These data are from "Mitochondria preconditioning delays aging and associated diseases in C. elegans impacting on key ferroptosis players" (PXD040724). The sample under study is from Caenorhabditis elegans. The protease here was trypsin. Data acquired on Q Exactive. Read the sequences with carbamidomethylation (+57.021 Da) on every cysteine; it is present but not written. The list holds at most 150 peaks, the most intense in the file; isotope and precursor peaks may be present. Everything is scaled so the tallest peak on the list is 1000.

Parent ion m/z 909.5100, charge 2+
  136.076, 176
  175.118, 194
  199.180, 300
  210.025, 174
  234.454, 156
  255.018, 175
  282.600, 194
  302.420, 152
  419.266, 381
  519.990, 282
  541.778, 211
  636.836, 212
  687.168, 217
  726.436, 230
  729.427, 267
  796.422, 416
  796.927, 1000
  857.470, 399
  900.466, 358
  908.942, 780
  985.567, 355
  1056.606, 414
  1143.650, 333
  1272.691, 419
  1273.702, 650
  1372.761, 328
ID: ILGYVESAKQEGGVVLR
Reliability: 99%
PTMs: none
Explained intensity: 47%
Backbone bonds with an ion: 8 of 16
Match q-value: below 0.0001
Taxon: Caenorhabditis elegans
Order not shown by the fragments: G3-V5, E11-L16
Assignments: 136.076 is imm(Y), 175.118 is y1, 199.180 is a2, 636.836 is y12++, 729.427 is y7, 796.422 is y15++, 857.470 is y8, 985.567 is y9, 1056.606 is y10, 1143.650 is y11, 1272.691 is y12, 1273.702 is y12 13C